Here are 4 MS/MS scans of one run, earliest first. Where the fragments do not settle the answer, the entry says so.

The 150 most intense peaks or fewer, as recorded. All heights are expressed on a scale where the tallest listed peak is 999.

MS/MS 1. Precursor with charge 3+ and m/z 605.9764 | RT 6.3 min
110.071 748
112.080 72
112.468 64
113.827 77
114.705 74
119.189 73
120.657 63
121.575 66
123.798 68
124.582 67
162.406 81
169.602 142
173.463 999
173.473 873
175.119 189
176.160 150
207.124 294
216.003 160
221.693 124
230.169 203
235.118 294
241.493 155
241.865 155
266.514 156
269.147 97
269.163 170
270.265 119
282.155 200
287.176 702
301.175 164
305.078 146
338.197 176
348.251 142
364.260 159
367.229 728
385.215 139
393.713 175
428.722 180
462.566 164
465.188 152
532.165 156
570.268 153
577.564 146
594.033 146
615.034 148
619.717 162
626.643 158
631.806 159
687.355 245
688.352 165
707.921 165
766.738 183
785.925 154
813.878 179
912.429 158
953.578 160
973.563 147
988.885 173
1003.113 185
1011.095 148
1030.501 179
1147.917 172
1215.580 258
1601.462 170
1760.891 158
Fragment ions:
110.071 → immonium H
367.229 → b1
1215.580 → y10
687.355 → y5
230.169 → cleaved tag
175.119 → y1
1030.501 → y8
393.713 → b5^2
301.175 → b3^2
Ranking:
1) (+229.16)-HPHGQSQQQQQQR	uncertain

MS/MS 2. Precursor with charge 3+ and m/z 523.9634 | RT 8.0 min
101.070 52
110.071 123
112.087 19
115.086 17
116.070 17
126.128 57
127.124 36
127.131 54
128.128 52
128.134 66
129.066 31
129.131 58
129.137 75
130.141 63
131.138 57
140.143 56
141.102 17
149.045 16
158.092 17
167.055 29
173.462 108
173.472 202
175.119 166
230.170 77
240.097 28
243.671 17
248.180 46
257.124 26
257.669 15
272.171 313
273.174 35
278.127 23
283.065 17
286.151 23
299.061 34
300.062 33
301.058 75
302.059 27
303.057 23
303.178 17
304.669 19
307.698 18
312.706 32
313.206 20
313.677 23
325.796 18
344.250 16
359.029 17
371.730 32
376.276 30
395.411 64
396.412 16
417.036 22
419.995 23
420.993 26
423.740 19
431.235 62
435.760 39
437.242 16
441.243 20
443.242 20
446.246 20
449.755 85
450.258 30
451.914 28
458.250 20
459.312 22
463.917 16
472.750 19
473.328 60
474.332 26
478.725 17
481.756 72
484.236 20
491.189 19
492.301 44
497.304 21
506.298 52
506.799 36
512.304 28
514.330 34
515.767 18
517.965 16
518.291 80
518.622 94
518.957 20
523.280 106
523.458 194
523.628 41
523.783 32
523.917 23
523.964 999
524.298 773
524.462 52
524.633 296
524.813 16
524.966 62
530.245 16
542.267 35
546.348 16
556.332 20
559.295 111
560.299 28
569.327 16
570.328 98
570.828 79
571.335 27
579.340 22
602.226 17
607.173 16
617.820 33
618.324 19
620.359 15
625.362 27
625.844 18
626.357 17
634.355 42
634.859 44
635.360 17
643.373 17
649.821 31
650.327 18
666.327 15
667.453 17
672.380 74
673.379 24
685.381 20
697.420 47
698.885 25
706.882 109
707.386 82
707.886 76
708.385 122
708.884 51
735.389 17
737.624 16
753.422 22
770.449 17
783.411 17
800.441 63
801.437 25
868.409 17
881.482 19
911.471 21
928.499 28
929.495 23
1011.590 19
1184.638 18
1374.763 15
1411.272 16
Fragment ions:
523.964 → precursor^3
524.298 → precursor^3 isotope
524.633 → precursor^3 2nd isotope
175.119 → y1
559.295 → y4
570.328 → b7^2
518.622 → precursor-NH3^3 isotope
449.755 → b5^2
518.291 → precursor-NH3^3
570.828 → b7^2 isotope
230.170 → cleaved tag
129.137 → reporter
672.380 → y5
128.134 → reporter
130.141 → reporter
800.441 → y6
431.235 → y3
524.966 → precursor^3 3rd isotope
129.131 → reporter
126.128 → reporter
131.138 → reporter
127.131 → reporter
506.298 → b6^2
101.070 → immonium Q
128.128 → reporter
634.859 → b8^2 isotope
634.355 → b8^2
127.124 → reporter
506.799 → b6^2 isotope
542.267 → y4-NH3
514.330 → b2
450.258 → b5^2 isotope
560.299 → y4 isotope
928.499 → y7
625.362 → b3-NH3
801.437 → y6 isotope
673.379 → y5 isotope
286.151 → y2-NH3
929.495 → y7 isotope
753.422 → b4-NH3
911.471 → y7-NH3
497.304 → b2-NH3
441.243 → b5-NH3^2
518.957 → precursor-NH3^3 2nd isotope
112.087 → immonium R-NH3
1011.590 → b6
881.482 → b5-NH3
625.844 → b8-NH3^2
635.360 → b8^2 2nd isotope
158.092 → y1-NH3
303.178 → y2
770.449 → b4
783.411 → y6-NH3
517.965 → precursor-H2O^3
257.669 → b2^2
Ranking:
1) (+229.16)-RQQQQLQQQR	secure
Chemical formula: C61[13C]4H113N24[15N]O20

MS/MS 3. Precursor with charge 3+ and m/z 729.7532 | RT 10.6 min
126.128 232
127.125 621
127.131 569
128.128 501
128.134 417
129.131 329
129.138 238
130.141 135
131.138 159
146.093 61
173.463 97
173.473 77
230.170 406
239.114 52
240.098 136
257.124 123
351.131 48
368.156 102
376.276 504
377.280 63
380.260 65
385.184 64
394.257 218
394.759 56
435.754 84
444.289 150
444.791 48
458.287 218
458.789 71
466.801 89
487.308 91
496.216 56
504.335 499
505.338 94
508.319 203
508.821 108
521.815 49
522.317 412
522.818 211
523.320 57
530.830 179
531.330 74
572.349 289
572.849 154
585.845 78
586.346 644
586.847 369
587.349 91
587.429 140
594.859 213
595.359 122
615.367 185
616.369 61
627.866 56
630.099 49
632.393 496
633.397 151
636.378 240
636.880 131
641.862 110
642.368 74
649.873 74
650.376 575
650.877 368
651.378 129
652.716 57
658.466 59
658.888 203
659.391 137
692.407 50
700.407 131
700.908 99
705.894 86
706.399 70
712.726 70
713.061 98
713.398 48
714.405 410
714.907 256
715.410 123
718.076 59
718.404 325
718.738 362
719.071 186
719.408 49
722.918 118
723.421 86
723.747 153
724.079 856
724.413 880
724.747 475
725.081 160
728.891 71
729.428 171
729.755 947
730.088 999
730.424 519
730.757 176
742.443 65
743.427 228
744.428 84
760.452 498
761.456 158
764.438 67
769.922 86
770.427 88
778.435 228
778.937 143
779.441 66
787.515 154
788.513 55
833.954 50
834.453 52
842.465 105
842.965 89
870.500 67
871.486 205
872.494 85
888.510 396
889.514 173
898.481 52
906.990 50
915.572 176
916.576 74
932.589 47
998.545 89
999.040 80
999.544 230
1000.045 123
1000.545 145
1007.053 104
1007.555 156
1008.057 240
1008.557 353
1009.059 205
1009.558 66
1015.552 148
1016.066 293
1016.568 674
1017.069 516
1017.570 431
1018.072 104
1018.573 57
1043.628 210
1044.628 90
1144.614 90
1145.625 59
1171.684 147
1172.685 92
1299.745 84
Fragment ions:
730.088 → precursor^3 isotope
729.755 → precursor^3
724.413 → precursor-NH3^3 isotope
724.079 → precursor-NH3^3
1016.568 → y6
586.346 → b6^2
127.125 → reporter
650.376 → b7^2
127.131 → reporter
730.424 → precursor^3 2nd isotope
376.276 → y1
128.128 → reporter
504.335 → y2
760.452 → y4
632.393 → y3
724.747 → precursor-NH3^3 2nd isotope
1017.570 → y6 isotope
128.134 → reporter
522.317 → b5^2
714.405 → b8^2
230.170 → cleaved tag
888.510 → y5
586.847 → b6^2 isotope
650.877 → b7^2 isotope
129.131 → reporter
714.907 → b8^2 isotope
129.138 → reporter
126.128 → reporter
999.544 → y6-NH3
778.435 → b9^2
743.427 → y4-NH3
458.287 → b4^2
394.257 → b3^2
522.818 → b5^2 isotope
1043.628 → b5
871.486 → y5-NH3
615.367 → y3-NH3
915.572 → b4
730.757 → precursor^3 3rd isotope
889.514 → y5 isotope
725.081 → precursor-NH3^3 3rd isotope
131.138 → reporter
761.456 → y4 isotope
787.515 → b3
723.747 → precursor-H2O^3
633.397 → y3 isotope
1171.684 → b6
1000.545 → y6-NH3 isotope
778.937 → b9^2 isotope
587.429 → b1
130.141 → reporter
651.378 → b7^2 2nd isotope
257.124 → int QQ
715.410 → b8^2 2nd isotope
641.862 → b7-NH3^2
842.465 → b10^2
505.338 → y2 isotope
1172.685 → b6 isotope
587.349 → b6^2 2nd isotope
487.308 → y2-NH3
1044.628 → b5 isotope
842.965 → b10^2 isotope
770.427 → b9-NH3^2 isotope
769.922 → b9-NH3^2
705.894 → b8-NH3^2
872.494 → y5-NH3 isotope
744.428 → y4-NH3 isotope
1299.745 → b7
916.576 → b4 isotope
642.368 → b7-NH3^2 isotope
458.789 → b4^2 isotope
706.399 → b8-NH3^2 isotope
779.441 → b9^2 2nd isotope
742.443 → y4-H2O
385.184 → int QQQ
377.280 → y1 isotope
616.369 → y3-NH3 isotope
658.466 → b2
1018.573 → y6 2nd isotope
523.320 → b5^2 2nd isotope
394.759 → b3^2 isotope
788.513 → b3 isotope
834.453 → b10-NH3^2 isotope
833.954 → b10-NH3^2
Ranking:
1) (+229.16)-K(+229.16)AEQQQQQQQQK(+229.16)	secure
Chemical formula: C84[13C]12H162N25[15N]3O29

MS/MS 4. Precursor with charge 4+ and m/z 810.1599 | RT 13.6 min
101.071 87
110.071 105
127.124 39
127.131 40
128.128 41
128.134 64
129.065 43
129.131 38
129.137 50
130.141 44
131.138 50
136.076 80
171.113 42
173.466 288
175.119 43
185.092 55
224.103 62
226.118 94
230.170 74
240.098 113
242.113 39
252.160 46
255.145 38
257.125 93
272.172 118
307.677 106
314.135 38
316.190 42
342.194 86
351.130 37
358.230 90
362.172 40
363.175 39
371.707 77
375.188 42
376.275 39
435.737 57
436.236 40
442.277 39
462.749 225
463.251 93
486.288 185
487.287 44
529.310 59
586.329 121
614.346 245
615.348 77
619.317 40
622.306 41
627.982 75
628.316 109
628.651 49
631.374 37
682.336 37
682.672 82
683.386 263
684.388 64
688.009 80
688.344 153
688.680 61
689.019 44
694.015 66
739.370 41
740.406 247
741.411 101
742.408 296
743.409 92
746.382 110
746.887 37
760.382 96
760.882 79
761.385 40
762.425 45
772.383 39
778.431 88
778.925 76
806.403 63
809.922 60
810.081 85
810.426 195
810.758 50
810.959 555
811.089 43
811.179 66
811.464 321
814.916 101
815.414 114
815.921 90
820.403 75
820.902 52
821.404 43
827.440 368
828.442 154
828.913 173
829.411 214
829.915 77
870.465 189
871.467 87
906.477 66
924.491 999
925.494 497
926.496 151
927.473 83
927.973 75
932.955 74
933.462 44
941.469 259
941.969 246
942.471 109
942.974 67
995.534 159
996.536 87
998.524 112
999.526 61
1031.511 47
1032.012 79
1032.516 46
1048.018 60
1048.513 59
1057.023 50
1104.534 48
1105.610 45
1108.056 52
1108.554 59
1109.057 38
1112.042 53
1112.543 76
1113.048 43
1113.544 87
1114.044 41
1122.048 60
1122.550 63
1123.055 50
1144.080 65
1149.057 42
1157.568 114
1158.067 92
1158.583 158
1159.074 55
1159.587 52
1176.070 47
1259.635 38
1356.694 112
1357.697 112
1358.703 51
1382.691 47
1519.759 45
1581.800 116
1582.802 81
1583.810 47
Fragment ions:
924.491 → y10
925.494 → y10 isotope
827.440 → y9
742.408 → b4
683.386 → y7
941.469 → b14^2
740.406 → y8
941.969 → b14^2 isotope
614.346 → b3
462.749 → y10^2
829.411 → b12^2 isotope
870.465 → b5
486.288 → b2
828.913 → b12^2
995.534 → y11
1158.583 → y12
828.442 → y9 isotope
926.496 → y10 2nd isotope
586.329 → y6
272.172 → y2
1581.800 → y16
1157.568 → b18^2
998.524 → b6
1357.697 → y14 isotope
1356.694 → y14
942.471 → b14^2 2nd isotope
628.316 → b14^3 isotope
110.071 → immonium H
741.411 → y8 isotope
760.382 → b11^2
226.118 → int PQ
463.251 → y10^2 isotope
257.125 → int QQ
743.409 → b4 isotope
1158.067 → b18^2 isotope
358.230 → b1
996.536 → y11 isotope
101.071 → immonium Q
1113.544 → b17-NH3^2
871.467 → b5 isotope
342.194 → y7^2
1582.802 → y16 isotope
136.076 → immonium Y
760.882 → b11^2 isotope
1032.012 → b16-NH3^2
829.915 → b12^2 2nd isotope
615.348 → b3 isotope
1112.543 → y22-NH3^2 isotope
627.982 → b14^3
820.403 → b12-NH3^2
932.955 → b14-NH3^2
230.170 → cleaved tag
942.974 → b14^2 3rd isotope
694.015 → b16^3
906.477 → y10-H2O
128.134 → reporter
684.388 → y7 isotope
1122.550 → b17^2 isotope
224.103 → int PSG-H2O
999.526 → b6 isotope
1048.018 → y21-NH3^2
1122.048 → b17^2
1048.513 → y21-NH3^2 isotope
529.310 → y5
185.092 → int PS
1112.042 → y22-NH3^2
820.902 → b12-NH3^2 isotope
1159.587 → y12 isotope
1358.703 → y14 2nd isotope
1123.055 → b17^2 2nd isotope
131.138 → reporter
129.137 → reporter
628.651 → b14^3 2nd isotope
1382.691 → b10
1176.070 → y23-NH3^2
1031.511 → b16-H2O^2
1583.810 → y16 2nd isotope
1032.516 → b16-NH3^2 isotope
1519.759 → b11
487.287 → b2 isotope
130.141 → reporter
933.462 → b14-NH3^2 isotope
1113.048 → y22-NH3^2 2nd isotope
175.119 → y1
821.404 → b12-NH3^2 2nd isotope
129.065 → int AG
171.113 → int AV
1149.057 → b18-NH3^2
128.128 → reporter
1114.044 → b17-NH3^2 isotope
619.317 → y18^3
761.385 → b11^2 2nd isotope
127.131 → reporter
362.172 → int PTY
242.113 → int PSG
442.277 → y4
363.175 → int HPQ
127.124 → reporter
255.145 → y2-NH3
1259.635 → y13
129.131 → reporter
Ranking:
1) (+229.16)-QQQQQQQQAGHHPQPTYAPSGPGSAVPR	secure
Chemical formula: C135[13C]4H214N45[15N]O44

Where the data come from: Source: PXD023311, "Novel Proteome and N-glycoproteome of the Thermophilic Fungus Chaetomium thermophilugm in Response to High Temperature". The analysed material came from Thermochaetoides thermophila. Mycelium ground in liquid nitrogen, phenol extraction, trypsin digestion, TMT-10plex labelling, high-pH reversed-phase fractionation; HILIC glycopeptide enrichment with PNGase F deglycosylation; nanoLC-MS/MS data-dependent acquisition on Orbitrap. Conditions of this sample: strain: CGMCC 3.17990; material: mycelium; medium: CCM medium; time: 3 days growth; temperature: 30, 50 and 55 °C mixed in one TMT set; fraction: 4. Digestion of the proteins employed trypsin. Mass spectrometer Q Exactive Plus, fragmentation HCD.